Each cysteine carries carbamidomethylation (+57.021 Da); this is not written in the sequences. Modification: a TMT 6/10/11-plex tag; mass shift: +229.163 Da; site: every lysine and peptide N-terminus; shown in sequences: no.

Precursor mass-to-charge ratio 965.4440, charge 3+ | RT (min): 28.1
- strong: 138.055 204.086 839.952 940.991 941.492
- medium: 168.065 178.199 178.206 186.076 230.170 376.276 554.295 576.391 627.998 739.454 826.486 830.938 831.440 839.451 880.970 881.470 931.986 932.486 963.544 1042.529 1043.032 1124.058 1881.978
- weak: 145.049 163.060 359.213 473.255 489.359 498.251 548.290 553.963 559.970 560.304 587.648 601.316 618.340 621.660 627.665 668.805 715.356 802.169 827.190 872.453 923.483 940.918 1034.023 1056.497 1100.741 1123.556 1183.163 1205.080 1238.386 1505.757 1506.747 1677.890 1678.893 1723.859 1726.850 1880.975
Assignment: ENQN[+1216.4229]HSYSLK - probable
Theoretical neutral mass: 2893.3116 Da
Precursor mass error: -0.5 ppm
Matched intensity: 64%
Cleavages seen: 9 of 9
Protein match: Integrin alpha-V (Itgav, P43406)
Location: 938-947
Observed mass: 2893.310 Da
Residues the ladder does not order: none
Identified fragments: 941.49 -> Y1^2 13C, 940.99 -> Y1^2, 138.06 -> HexNAc fragment, 839.95 -> Y0^2 13C, 204.09 -> HexNAc, 1043.03 -> Y2^2 13C, 839.45 -> Y0^2, 168.07 -> HexNAc-2H2O, 826.49 -> y5, 376.28 -> y1, 1042.53 -> Y2^2, 739.45 -> y4, 186.08 -> HexNAc-H2O, 576.39 -> y3, 963.54 -> y6, 230.17 -> intact tag, 628.00 -> Y1^3 13C, 1678.89 -> Y0 13C, 715.36 -> b4, 627.67 -> Y1^3, 1123.56 -> Y3^2, 1677.89 -> Y0, 489.36 -> y2, 1880.98 -> Y1, 359.21 -> b1, 601.32 -> b3, 473.26 -> b2, 559.97 -> Y0^3

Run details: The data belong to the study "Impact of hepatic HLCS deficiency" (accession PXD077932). The origin of the sample is Mus musculus. Recorded for this sample: run type: fraction series; material: liver; genotype: Hlcs floxed; time: 24 h fasted; tmt mix: eGFP-injected control and iCre-injected Hlcs liver knockout; fraction: 15. The proteins had been digested by trypsin. Fragmentation was carried out by HCD, with Orbitrap Fusion Lumos as the instrument.